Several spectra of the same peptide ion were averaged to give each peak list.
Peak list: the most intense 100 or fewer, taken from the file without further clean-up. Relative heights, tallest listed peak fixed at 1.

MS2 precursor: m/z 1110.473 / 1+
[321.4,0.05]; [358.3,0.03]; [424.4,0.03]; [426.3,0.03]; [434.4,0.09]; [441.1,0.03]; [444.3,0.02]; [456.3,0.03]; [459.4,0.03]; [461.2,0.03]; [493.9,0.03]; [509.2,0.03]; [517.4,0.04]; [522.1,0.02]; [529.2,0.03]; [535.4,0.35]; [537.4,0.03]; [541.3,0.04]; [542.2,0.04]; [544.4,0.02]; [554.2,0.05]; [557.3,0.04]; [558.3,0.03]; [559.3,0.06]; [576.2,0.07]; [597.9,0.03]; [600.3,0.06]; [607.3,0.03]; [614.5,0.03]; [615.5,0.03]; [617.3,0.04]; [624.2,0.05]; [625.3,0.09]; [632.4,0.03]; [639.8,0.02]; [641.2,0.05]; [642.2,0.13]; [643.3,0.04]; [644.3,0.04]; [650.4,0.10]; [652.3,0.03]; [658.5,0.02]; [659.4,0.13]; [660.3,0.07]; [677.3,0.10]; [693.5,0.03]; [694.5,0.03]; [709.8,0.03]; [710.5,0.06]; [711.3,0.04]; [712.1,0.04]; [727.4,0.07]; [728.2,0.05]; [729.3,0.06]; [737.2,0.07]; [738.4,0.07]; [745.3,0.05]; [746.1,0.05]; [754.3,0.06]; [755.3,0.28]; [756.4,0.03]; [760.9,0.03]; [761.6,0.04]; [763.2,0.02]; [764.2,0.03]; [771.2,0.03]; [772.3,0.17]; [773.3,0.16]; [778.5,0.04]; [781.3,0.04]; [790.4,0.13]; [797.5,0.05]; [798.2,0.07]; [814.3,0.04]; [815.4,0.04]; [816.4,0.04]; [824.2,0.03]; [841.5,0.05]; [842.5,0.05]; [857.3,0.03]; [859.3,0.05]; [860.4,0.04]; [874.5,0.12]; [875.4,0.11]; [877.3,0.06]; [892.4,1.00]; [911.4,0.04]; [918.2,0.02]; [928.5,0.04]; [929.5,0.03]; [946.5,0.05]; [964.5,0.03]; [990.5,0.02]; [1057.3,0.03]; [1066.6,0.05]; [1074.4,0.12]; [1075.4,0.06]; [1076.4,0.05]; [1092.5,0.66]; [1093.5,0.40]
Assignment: CDNQDTISSK
Confidence in the match: 0.99
Mods: none | Chemical formula: C42H71N13O20S | Protein: Albumin (ALB, P02769) | Protein's organism: Bos taurus
Labelled peaks: 434.4 [y4] | 535.4 [y5] | 650.4 [y6] | 659.4 [b6-H2O] | 660.3 [b6-H2O isotope] | 677.3 [b6] | 772.3 [b7-H2O] | 790.4 [b7] | 874.5 [y8-H2O] | 892.4 [y8] | 1092.5 [prec-H2O]

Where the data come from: The sample was taken from Bos taurus. The experiment used CID for fragmentation. Fragments were measured at unit resolution, so match them within 0.5 m/z.